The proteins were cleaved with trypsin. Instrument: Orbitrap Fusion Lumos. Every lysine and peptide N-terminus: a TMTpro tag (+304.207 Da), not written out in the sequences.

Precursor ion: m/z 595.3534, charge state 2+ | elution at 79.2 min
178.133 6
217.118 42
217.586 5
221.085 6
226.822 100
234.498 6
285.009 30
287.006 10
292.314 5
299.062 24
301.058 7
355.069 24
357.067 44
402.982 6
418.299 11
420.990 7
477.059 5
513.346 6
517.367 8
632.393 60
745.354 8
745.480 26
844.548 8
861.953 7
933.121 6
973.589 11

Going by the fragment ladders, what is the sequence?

Precursor m/z = 595.3534, charge = 2+, neutral mass = 1188.692 Da.

b ions in order from the N-terminus, measured from a proton (1.007):
b1 418.299: +417.292 = L/I with the terminal +304.21
b2 517.367: +99.068 = V
b3 632.393: +115.026 = D
b4 745.480: +113.087 = L/I
b5 844.548: +99.068 = V
b6 973.589: +129.041 = E
The gap from the last b ion to the whole peptide (MH+, less water) is 198.10, which corresponds to tentatively P + T, order unknown

The steps fix LVDLVE{198.10}, where a mass stands for residues that they leave open. Leu and Ile weigh the same, so both are written L.

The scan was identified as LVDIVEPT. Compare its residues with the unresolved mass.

The gap of 198.10 is PT, calculated 198.100.
Calculated mass 1188.693 Da; observed 1188.692 Da.

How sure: firm
Fragment matches: 217.118 [y(2)], 418.299 [b(1)], 517.367 [b(2)], 632.393 [b(3)], 745.480 [b(4)], 844.548 [b(5)], 973.589 [b(6)]